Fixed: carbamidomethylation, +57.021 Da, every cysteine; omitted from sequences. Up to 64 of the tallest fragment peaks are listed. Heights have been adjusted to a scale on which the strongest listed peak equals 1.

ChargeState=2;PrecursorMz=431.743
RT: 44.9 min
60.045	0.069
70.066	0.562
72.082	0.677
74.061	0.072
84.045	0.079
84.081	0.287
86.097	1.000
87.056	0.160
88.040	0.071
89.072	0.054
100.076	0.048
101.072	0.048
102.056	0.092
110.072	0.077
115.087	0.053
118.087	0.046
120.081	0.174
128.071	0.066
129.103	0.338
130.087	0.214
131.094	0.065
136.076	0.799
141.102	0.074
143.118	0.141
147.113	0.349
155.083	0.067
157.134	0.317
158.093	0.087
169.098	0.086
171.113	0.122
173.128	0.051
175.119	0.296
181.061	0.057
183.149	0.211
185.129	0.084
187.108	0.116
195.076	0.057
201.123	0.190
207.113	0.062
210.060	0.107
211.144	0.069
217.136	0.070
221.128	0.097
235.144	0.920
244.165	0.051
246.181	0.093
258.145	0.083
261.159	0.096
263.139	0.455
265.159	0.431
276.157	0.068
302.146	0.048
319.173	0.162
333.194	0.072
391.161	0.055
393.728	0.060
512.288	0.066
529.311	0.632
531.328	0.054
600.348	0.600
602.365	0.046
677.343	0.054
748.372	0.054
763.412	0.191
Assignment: VYAERPK
Confidence: fairly confident, 95%
Calculated monoisotopic mass: 861.4709 Da | Species: Caenorhabditis elegans
Fragment annotation: y1+ (147.11); y2+ (244.17); y4+ (529.31); y4++ (265.16); y5+ (600.35); y6+ (763.41); b2+ (263.14); y1-H2O+ (129.10); y1-NH3+ (130.09); y4-NH3+ (512.29); a2+ (235.14); immonium P (70.07); immonium V (72.08); immonium E-H2O (84.05); immonium K-NH3 (84.08); immonium E (102.06); immonium Y (136.08)

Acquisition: The study covers Caenorhabditis elegans and Homo sapiens. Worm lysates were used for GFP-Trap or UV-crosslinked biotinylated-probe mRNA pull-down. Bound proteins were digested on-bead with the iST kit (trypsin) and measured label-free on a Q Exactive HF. Digest: trypsin. Instrument: Q Exactive HF, HCD.